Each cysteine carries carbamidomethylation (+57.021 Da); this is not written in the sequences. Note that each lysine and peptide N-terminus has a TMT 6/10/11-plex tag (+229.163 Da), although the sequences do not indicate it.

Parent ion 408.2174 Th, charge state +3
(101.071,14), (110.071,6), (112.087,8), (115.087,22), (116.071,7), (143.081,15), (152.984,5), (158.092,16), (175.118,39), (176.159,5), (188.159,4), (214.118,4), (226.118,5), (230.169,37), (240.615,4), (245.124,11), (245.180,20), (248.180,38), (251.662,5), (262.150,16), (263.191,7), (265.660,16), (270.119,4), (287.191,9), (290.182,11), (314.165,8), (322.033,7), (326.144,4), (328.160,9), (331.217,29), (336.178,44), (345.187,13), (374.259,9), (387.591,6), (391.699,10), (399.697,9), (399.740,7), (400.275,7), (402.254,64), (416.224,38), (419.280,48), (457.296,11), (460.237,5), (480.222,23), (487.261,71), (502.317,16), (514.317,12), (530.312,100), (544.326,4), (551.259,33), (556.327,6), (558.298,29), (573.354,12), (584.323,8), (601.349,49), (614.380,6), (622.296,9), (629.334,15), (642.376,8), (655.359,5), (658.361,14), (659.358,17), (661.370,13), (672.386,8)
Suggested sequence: TAQAAAAM[Oxidation]SR
Estimated confidence: secure
Other candidates: none
PTMs: oxidation on M8
Chemical formula: C46[13C]4H88N15[15N]O17S
Precursor error: -2.9 ppm
Explained intensity: 61%
Bonds covered: 8 of 9
Organism: Mus musculus
Measured neutral mass: 1221.630 Da
Stretches of unproven order: A7-M8
Peak labels:
- Q immonium, 101.071
- R-NH3 immonium, 112.087
- y1-NH3+, 158.092
- y1+, 175.118
- internal AAA, 214.118
- whole tag, 230.169
- y4++, 240.615
- y2-NH3+, 245.124
- y2+, 262.150
- b1+, 331.217
- y3-CH4SO+, 345.187
- a2+, 374.259
- b2+, 402.254
- y4-CH4SO+, 416.224
- y4+, 480.222
- y5-CH4SO+, 487.261
- a3+, 502.317
- b3+, 530.312
- y5+, 551.259
- y6-CH4SO+, 558.298
- a4+, 573.354
- b4-NH3+, 584.323
- b4+, 601.349
- y6+, 622.296
- y7-CH4SO+, 629.334
- b5-NH3+, 655.359
- b5+, 672.386

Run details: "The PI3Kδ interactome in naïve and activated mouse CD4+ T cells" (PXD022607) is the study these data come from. The sample originates from Mus musculus. Recorded for this sample: material: CD4+ T cell blasts; extract: streptavidin affinity purification; mixed: p110δ-AviTag vs control pull-down, unstimulated vs TCR-stimulated. Peptides were generated by digestion with trypsin. Mass spectrometer Q Exactive Plus, fragmentation HCD.